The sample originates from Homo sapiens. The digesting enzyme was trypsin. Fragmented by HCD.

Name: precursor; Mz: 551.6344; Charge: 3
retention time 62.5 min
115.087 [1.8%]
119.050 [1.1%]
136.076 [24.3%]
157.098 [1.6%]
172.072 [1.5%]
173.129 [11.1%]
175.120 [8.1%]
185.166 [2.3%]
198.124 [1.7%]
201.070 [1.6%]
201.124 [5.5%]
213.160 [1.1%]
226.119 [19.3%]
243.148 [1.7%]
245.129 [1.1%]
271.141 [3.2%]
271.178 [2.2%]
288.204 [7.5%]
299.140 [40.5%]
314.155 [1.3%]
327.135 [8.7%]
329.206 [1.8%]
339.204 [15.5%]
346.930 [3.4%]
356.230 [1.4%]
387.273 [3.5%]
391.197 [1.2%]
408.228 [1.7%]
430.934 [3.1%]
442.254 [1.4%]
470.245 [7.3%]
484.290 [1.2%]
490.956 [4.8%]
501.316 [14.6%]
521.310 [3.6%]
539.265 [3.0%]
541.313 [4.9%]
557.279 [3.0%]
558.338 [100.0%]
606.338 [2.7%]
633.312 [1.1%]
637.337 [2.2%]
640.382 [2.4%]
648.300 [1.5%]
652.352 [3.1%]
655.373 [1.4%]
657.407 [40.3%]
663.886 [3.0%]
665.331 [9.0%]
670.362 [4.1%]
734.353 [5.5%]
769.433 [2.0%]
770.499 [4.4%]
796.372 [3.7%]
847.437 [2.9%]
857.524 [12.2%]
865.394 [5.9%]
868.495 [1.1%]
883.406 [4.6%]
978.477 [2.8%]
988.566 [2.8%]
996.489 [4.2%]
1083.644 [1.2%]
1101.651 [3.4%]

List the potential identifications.
YYPQLMSLVGNVLR (confidence 0.99)

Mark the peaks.
imm. Y = 136.076, int(VG) = 157.098, int(GN) = 172.072, int(SL-CO) = 173.129, y1 = 175.120, int(LV-CO) = 185.166, int(PQ-CO) = 198.124, int(SL) = 201.124, int(LV) = 213.160, int(PQ) = 226.119, int(VGN) = 271.141, y2-NH3 = 271.178, y2 = 288.204, a2 = 299.140, b2 = 327.135, y6 2+ = 329.206, int(PQL) = 339.204, y3 = 387.273, int(PQLM) = 470.245, y4-NH3 = 484.290, y4 = 501.316, y5-NH3 = 541.313, int(PQLMS) = 557.279, y5 = 558.338, a5 = 637.337, y6-NH3 = 640.382, b5-NH3 = 648.300, y12-NH3 2+ = 655.373, y6 = 657.407, y12 2+ = 663.886, b5 = 665.331, int(PQLMSL) = 670.362, y7 = 770.499, b6 = 796.372, y8 = 857.524, b7-H2O = 865.394, b7 = 883.406, b8-H2O = 978.477, y9 = 988.566, b8 = 996.489, y10-H2O = 1083.644, y10 = 1101.651

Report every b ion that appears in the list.
b2, b5, b6, b7 and b8.

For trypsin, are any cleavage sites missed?
No, none.

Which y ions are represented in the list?
y1, y2, y3, y4, y5, y6, y7, y8, y9, y10 and y12.

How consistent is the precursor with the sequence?
The computed m/z is 551.6325; the error is therefore +3.5 ppm.